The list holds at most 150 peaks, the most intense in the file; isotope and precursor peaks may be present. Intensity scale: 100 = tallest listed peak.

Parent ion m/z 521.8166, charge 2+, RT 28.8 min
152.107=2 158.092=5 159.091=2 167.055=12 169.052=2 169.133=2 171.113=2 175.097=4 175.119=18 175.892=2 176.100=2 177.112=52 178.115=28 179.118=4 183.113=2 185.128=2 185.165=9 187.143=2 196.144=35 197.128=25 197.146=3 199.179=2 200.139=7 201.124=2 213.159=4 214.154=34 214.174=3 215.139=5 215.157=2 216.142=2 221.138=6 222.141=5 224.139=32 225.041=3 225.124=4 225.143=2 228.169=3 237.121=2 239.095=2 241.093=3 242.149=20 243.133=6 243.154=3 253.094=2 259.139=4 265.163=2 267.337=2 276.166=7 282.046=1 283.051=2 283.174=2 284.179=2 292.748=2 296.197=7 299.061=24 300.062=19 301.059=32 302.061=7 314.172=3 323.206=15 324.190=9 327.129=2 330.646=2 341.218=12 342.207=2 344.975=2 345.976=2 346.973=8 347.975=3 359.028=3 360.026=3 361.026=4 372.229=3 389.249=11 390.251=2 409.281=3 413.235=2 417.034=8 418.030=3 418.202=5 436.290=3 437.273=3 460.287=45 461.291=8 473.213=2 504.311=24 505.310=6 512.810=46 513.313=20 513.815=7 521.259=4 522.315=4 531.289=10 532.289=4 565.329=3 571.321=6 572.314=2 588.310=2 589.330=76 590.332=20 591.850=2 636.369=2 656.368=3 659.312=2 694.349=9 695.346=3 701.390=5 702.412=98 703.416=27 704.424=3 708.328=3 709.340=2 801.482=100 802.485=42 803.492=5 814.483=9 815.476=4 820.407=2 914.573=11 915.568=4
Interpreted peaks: 175.12 y1, 276.17 y2, 389.25 y3, 460.29 y4, 589.33 y5, 702.41 y6, 801.48 y7, 914.57 y8, 242.15 b2, 341.22 b3, 158.09 y1-NH3, 259.14 y2-NH3, 571.32 y5-H2O, 224.14 b2-H2O, 225.12 b2-NH3, 323.21 b3-H2O, 324.19 b3-NH3, 436.29 b4-H2O, 437.27 b4-NH3, 565.33 b5-H2O, 636.37 b6-H2O, 214.15 a2, 512.81 parent-H2O++, 185.13 internal AL, 185.17 internal LV-CO, 187.14 internal LT-CO, 197.13 internal LT-H2O, 213.16 internal LV, 215.14 internal LT, 243.13 internal IE, 314.17 internal IEA, 215.16 a2 iso1, 216.14 internal LT iso1, 225.14 b2-H2O iso1, 243.15 b2 iso1, 390.25 y3 iso1, 461.29 y4 iso1, 513.31 parent-H2O++ iso1, 513.82 parent-H2O++ iso2, 590.33 y5 iso1, 703.42 y6 iso1, 704.42 y6 iso2, 802.49 y7 iso1, 803.49 y7 iso2, 915.57 y8 iso1
Hits:
1) QLVIEALTR (0.99)
PTMs: none | Elemental formula: C46H83N13O14 | Calculated monoisotopic mass: 1041.6182 Da | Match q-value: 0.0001

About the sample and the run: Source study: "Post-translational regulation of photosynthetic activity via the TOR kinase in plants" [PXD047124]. The sample under study is from Nicotiana benthamiana. Experimental condition: material: leaf; treatment: biotin labelling; extract: streptavidin enrichment of biotinylated proteins. The digesting enzyme was trypsin. Acquisition details: instrument Q Exactive, fragmentation HCD.